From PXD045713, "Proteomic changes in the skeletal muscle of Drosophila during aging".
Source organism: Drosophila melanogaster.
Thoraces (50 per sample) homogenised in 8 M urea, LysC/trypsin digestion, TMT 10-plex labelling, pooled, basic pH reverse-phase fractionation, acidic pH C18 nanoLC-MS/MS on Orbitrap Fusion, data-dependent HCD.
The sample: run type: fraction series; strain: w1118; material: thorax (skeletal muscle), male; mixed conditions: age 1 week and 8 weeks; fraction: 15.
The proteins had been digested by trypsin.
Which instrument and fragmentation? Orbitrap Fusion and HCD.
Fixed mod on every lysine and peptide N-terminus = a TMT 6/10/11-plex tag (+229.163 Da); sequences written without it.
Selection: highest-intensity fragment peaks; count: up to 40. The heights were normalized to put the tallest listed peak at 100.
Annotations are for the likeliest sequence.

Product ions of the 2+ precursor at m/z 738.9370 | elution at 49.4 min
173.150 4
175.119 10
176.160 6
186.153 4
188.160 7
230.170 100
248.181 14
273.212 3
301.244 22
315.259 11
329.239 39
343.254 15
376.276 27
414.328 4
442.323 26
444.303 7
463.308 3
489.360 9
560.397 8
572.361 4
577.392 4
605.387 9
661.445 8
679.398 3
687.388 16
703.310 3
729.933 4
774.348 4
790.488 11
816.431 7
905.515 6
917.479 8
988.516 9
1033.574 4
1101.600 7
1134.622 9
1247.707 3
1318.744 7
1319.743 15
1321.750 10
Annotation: 230.170 [cleaved tag]; 315.259 [a1+]; 343.254 [b1+]; 376.276 [y1+]; 444.303 [b2+]; 489.360 [y2+]; 560.397 [y3+]; 572.361 [b3+]; 661.445 [y4+]; 687.388 [b4+]; 729.933 [prec-H2O++]; 790.488 [y5+]; 816.431 [b5+]; 905.515 [y6+]; 917.479 [b6+]; 988.516 [b7+]; 1033.574 [y7+]; 1101.600 [b8+]; 1134.622 [y8+]
Proposed sequence: LTQDETALK - confident
Theoretical neutral mass: 1475.8601 Da
Error: -0.4 ppm
Matched intensity: 57%
Cleavages seen: 8 of 8
Taxon: Drosophila melanogaster
Measured neutral mass: 1475.859 Da